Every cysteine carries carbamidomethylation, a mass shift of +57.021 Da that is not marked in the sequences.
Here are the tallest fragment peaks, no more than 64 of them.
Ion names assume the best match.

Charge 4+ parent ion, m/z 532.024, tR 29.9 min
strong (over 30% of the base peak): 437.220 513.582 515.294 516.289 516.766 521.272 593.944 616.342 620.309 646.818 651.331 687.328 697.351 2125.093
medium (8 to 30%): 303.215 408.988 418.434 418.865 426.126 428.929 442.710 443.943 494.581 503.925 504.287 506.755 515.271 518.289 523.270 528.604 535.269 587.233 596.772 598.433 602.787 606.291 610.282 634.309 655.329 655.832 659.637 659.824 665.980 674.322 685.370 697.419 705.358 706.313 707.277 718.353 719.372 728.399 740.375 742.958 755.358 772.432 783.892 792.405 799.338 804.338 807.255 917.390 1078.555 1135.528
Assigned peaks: 303.215: y2; 515.294: y4; 616.342: y5; 772.432: y7; 655.329: y12²⁺; 437.220: y12³⁺; 740.375: y14²⁺; 646.818: y12-NH3²⁺; 1135.528: b10-H2O; 655.832: y12²⁺+i
Potential peptides:
#1 RPYTQGLGLETVGVTPDKR with a calcium ion in place of two protons (+37.947 Da) (unlocalised): tentative
Neutral mass: 2124.067 Da

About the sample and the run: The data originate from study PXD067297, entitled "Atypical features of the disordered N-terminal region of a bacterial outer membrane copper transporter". Sample from Caulobacter vibrioides NA1000. Sample conditions: strain: NA1000; medium: PYE. The proteins were cleaved with trypsin. Instrument = timsTOF Pro.